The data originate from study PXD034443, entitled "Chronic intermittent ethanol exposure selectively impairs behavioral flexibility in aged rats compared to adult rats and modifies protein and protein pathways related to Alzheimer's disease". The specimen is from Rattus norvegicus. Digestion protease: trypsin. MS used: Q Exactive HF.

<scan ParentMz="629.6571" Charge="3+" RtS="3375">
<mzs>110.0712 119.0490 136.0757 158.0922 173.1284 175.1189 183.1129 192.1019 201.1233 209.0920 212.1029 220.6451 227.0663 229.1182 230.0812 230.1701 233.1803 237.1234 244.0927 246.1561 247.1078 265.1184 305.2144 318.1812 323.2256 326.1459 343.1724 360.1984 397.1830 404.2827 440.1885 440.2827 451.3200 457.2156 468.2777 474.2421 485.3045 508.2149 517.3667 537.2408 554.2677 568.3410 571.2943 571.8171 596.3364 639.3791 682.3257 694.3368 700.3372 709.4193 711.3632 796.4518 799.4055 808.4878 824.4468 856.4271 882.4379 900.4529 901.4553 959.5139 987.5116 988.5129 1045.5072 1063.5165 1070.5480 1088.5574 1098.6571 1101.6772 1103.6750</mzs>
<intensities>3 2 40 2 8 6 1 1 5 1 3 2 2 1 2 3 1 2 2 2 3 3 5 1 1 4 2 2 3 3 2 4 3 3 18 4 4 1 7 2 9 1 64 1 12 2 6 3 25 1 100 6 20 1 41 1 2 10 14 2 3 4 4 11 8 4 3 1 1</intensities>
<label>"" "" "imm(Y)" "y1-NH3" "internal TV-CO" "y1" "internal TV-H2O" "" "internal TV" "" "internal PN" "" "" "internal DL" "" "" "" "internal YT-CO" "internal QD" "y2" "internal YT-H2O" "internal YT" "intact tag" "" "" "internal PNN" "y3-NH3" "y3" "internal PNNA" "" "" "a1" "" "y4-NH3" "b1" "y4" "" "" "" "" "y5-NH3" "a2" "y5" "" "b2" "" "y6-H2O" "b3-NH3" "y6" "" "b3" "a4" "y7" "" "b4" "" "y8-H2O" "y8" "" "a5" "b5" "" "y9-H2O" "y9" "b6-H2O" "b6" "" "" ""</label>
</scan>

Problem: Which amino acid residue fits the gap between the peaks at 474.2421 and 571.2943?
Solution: For a gap of 97.0522, the match is proline (P), with residue mass 97.0528.

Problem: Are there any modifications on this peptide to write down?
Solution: Yes. Mods: a TMTpro tag on the N-terminus.

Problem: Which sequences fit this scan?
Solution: [+304.2071]-YQDLYTVEPNNAR
Posterior probability: 0.99
Also possible: none

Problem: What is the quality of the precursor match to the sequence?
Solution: The deviation from the calculated m/z of 629.6571 is 0.0 ppm.

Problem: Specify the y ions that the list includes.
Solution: y1, y2, y3, y4, y5, y6, y7, y8 and y9.

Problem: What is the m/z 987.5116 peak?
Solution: mz=987.5116; ion=b5; description=the first 5 residues (YQDLY), charge 1+